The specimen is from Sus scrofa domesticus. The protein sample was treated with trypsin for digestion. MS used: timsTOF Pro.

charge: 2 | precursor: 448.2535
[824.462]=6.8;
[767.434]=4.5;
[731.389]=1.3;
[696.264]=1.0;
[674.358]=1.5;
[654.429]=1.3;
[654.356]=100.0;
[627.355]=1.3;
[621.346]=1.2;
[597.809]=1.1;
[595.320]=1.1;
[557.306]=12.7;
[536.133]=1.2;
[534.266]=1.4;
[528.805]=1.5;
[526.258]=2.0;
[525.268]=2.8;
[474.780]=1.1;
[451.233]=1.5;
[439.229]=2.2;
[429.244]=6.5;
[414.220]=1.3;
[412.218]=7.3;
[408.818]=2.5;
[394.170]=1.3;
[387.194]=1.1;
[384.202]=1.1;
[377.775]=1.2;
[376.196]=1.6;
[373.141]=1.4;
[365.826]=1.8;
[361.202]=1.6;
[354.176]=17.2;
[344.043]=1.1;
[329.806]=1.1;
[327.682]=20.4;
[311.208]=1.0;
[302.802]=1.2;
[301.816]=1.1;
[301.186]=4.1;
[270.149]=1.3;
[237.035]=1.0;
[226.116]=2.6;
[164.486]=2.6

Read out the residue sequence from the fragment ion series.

The uncharged mass of the precursor at m/z 448.2535 (2+) is 894.492 Da.

y-ion ladder, read starting at the C-terminus, from H2O plus a proton (19.018):
y(n) 301.186: +282.168 = a gap (residues unknown)
y(n) 429.244: +128.058 = Q
y(n) 557.306: +128.062 = Q
y(n) 654.356: +97.050 = P
y(n) 767.434: +113.078 = L/I
y(n) 824.462: +57.028 = G
From the last y ion to the intact peptide (MH+): 71.04 = A

Sequence with mass gaps: AGLPQQ[282.168 Da]. L = Leu or Ile.

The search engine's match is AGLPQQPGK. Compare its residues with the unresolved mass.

The gap of 282.168 is PGK, calculated 282.169.
Total: 894.492 Da calculated, 894.492 Da from the precursor.

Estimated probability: 99%
Assigned peaks:
- y(3), 301.186
- y(6)++, 327.682
- internal PQQ, 354.176
- y(4)-NH3, 412.218
- y(4), 429.244
- internal PQQP, 451.233
- y(5), 557.306
- b(6), 595.320
- y(6), 654.356
- b(7)-H2O, 674.358
- b(8)-H2O, 731.389
- y(7), 767.434
- y(8), 824.462